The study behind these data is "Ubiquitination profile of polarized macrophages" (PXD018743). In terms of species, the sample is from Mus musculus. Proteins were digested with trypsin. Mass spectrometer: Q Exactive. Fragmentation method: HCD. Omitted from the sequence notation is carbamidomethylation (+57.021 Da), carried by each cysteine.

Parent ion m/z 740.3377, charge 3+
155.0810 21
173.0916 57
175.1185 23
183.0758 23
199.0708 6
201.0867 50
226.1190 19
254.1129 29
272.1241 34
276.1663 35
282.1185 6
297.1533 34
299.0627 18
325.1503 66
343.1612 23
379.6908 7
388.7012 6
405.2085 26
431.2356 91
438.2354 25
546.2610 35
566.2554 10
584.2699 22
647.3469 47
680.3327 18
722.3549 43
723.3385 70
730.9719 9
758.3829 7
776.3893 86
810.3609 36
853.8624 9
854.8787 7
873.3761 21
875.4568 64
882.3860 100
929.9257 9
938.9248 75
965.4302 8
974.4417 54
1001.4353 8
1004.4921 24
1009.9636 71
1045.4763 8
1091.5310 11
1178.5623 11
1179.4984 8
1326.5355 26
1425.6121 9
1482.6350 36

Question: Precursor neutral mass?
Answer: That works out to 2217.991 Da: (m/z − 1.00728) × 3.

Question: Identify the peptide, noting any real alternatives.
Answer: EAAALGSHGSCSSEVEK(+114.04)ETR [firm, 99%]

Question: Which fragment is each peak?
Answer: {"175.12": "y1", "276.17": "y2", "405.21": "y3", "647.35": "y4", "776.39": "y5", "388.70": "y5++", "875.46": "y6", "438.24": "y6++", "1004.49": "y7", "1091.53": "y8", "1178.56": "y9", "1425.61": "y11", "1482.64": "y12", "810.36": "y13++", "853.86": "y14++", "882.39": "y15++", "938.92": "y16++", "974.44": "y17++", "1009.96": "y18++", "1045.48": "y19++", "201.09": "b2", "272.12": "b3", "343.16": "b4", "758.38": "y5-H2O", "379.69": "y5-H2O++", "873.38": "y15-H2O++", "929.93": "y16-H2O++", "965.43": "y17-H2O++", "183.08": "b2-H2O", "254.11": "b3-H2O", "325.15": "b4-H2O", "1326.54": "b14-H2O", "173.09": "a2", "282.12": "int(GSH)"}